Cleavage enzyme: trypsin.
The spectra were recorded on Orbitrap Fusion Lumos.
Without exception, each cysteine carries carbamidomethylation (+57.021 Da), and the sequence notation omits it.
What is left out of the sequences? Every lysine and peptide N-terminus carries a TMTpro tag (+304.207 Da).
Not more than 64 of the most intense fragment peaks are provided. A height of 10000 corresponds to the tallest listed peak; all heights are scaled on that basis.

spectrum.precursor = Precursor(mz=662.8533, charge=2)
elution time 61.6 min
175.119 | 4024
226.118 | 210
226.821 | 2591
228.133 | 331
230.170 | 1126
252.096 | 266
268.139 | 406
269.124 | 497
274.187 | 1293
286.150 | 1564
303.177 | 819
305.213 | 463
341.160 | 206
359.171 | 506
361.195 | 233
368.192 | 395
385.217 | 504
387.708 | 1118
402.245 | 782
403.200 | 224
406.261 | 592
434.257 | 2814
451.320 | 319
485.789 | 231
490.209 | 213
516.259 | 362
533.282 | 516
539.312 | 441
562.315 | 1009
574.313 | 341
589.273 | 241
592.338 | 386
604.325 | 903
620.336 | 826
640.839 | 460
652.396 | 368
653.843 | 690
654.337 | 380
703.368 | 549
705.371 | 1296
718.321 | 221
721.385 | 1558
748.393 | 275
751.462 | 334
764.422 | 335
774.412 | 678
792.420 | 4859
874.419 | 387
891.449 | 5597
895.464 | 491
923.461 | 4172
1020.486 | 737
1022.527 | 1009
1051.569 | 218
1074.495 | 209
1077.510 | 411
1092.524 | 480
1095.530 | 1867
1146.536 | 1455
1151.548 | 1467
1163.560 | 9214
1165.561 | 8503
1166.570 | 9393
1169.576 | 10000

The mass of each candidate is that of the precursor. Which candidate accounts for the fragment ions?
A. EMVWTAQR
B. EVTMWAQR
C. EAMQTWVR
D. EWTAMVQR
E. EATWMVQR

D - EWTAMVQR. The b and y ion matches total 5 for A, 5 for B, 4 for C, 13 for D and 9 for E.

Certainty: 0.99
Fragment ions: 891.449 = y(7) | 792.420 = b(4) | 923.461 = b(5) | 175.119 = y(1) | 434.257 = b(1) | 286.150 = y(2)-NH3 | 721.385 = b(3) | 705.371 = y(6) | 1022.527 = b(6) | 604.325 = y(5) | 620.336 = b(2) | 303.177 = y(2) | 402.245 = y(3) | 653.843 = prec-H2O^2+ | 774.412 = b(4)-H2O | 406.261 = a(1) | 703.368 = b(3)-H2O | 533.282 = y(4) | 359.171 = internal WTA | 385.217 = y(3)-NH3 | 895.464 = a(5) | 305.213 = intact tag | 874.419 = y(7)-NH3 | 592.338 = a(2) | 654.337 = prec-NH3^2+ | 516.259 = y(4)-NH3 | 764.422 = a(4) | 403.200 = internal TAMV | 490.209 = internal WTAM | 341.160 = internal WTA-H2O